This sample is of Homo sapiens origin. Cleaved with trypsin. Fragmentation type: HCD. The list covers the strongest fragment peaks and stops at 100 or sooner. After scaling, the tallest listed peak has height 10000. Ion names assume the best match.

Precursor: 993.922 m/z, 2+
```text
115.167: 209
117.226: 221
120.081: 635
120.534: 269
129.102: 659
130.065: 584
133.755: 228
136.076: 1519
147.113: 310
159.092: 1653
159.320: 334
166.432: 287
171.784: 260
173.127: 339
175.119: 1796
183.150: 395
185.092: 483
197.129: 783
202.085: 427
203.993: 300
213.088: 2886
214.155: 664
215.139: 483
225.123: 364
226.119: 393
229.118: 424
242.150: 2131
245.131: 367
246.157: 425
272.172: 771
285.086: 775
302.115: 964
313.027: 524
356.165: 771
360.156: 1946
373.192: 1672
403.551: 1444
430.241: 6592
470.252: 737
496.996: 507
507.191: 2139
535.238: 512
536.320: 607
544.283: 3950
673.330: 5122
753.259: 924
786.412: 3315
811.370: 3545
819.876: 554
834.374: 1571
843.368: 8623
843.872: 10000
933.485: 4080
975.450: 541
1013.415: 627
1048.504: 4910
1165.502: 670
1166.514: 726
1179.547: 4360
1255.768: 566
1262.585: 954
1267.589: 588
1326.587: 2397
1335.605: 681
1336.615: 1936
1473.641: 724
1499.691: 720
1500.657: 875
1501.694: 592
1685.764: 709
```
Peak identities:
ion	m/z
F immonium	120.081
W immonium	159.092
y1	175.119
int(PS)	185.092
int(DP)	213.088
y2	246.157
b2	302.115
int(PDF)	360.156
y4	430.241
int(PDFM[Oxidation])	507.191
y5	544.283
y6	673.330
int(PDFM[Oxidation]MD)	753.259
y7	786.412
y14-CH4SO++	811.370
y14-H2O++	834.374
y14++	843.368
y14++ iso1	843.872
y8	933.485
y9	1048.504
y10	1179.547
y11-CH4SO	1262.585
y11	1326.587
y12	1473.641
Putative peptide: WDPDFM[Oxidation]MDFIENPSAR, probability 99%
Modifications: oxidation on M6
Backbone bonds with an ion: 12 of 15
Taxon: Homo sapiens
Precursor neutral mass: 1985.829 Da